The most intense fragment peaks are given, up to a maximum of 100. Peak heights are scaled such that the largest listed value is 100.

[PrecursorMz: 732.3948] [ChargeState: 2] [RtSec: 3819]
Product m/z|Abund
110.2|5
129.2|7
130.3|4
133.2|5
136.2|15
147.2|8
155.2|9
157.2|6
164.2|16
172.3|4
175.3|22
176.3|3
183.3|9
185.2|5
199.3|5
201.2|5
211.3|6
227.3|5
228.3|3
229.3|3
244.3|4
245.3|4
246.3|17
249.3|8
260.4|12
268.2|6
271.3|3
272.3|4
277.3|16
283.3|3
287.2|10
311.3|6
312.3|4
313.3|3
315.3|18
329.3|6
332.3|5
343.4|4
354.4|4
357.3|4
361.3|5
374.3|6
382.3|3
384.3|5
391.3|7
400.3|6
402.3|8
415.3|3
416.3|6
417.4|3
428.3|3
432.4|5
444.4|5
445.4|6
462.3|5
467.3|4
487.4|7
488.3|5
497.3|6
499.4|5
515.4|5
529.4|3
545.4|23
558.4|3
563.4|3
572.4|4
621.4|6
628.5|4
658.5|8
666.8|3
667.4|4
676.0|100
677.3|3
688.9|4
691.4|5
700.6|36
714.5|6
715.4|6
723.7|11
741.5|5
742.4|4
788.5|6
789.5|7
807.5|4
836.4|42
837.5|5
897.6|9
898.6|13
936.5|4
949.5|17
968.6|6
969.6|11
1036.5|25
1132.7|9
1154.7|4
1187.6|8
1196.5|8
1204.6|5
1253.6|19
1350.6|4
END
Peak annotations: 545.4 b5-H2O, 164.2 b1, 277.3 b2, 136.2 a1, 260.4 y2, 723.7 precursor-H2O 2+, 147.2 y1, 249.3 a2, 789.5 b7, 391.3 b3, 129.2 y1-H2O, 788.5 y7, 374.3 b3-NH3, 445.4 b4-NH3, 462.3 b4, 110.2 immonium H, 1204.6 b11, 432.4 y4, 444.4 b4-H2O, 357.3 y3-H2O, 415.3 y4-NH3, 563.4 b5
Potential peptides:
* [+26.0157]-HLNATIINEGDIK [fairly high, 90%]
Modified residues: an acetaldehyde adduct on the N-terminus
Monoisotopic mass: 1462.7780 Da
Precursor error: -2.0 ppm
Intensity explained: 22%
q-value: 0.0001
Residues the ladder does not order: N8-E9, G10-D11

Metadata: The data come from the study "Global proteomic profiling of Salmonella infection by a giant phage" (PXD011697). Recorded for this sample: organism: Salmonella enterica serovar Typhimurium; material: cells; medium: M9CA medium with glucose. Digestion protease: trypsin. Spectra from Orbitrap Fusion Lumos. Fragment m/z values are accurate only to about 0.5.